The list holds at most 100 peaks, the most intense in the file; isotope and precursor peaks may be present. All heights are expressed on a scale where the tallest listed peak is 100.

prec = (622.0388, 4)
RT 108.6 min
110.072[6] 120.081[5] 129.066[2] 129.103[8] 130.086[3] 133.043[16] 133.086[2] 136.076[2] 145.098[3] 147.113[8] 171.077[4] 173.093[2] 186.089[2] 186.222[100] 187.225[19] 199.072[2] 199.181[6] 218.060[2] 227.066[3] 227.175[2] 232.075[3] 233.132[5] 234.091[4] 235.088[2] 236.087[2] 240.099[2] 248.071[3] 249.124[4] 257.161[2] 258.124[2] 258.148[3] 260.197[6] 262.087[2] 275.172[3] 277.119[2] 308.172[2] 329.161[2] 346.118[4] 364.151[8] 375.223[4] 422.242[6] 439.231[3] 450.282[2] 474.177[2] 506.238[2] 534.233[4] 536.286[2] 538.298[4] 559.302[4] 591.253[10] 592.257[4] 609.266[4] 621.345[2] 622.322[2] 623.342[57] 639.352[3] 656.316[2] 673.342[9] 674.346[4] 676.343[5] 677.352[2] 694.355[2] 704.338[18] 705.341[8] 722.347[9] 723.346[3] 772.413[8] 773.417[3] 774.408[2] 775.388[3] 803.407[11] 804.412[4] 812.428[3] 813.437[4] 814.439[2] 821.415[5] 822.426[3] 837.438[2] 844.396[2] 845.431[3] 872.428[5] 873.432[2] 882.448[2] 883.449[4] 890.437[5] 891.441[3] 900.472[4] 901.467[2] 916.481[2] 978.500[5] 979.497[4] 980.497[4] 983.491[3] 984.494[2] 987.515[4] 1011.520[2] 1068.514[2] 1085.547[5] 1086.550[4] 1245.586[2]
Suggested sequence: EDGLHGIVSC[+57.0215]TAC[+57.0215]GQQVNHFQK
Estimated probability: 0.99
Competing matches: none in contention
Calculated monoisotopic mass: 2484.1274 Da
Mass error: -0.5 ppm
Bonds covered: 12 of 21
Taxon: Homo sapiens
Observed mass: 2484.126 Da
Residues whose order the peaks leave open: E1-G6, S9-A12, G14-Q15
Peak labels:
ion	m/z
b7-18	704.338
Imm-C(cam)	133.043
b8-18	803.407
b6-18	591.253
y5	673.342
b7	722.347
y1	147.113
b7-18 isotope	705.341
y1-18	129.103
y6	772.413
Imm-H	110.072
y3	422.242
b8	821.415
y9	1085.547
Imm-F	120.081
b9-18	890.437
b6	609.266
y4	559.302
y7	900.472
b8-18 isotope	804.412
y9 isotope	1086.550
b5-18	534.233
y7-17	883.449
y5 isotope	674.346
b6-18 isotope	592.257
int C[+57.0215]GQ	346.118
y1-17	130.086
y2	275.172
y6 isotope	773.417
b2-18	227.066
b9-18 isotope	891.441
y2-17	258.148
b8 isotope	822.426
b7 isotope	723.346
y7 isotope	901.467
y9-17	1068.514
int GLH	308.172
y2-18	257.161
y10	1245.586
int C[+57.0215]GQQ	474.177
y5-17	656.316
a7	694.355

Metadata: The origin of the sample is Homo sapiens. The data were collected using HCD fragmentation.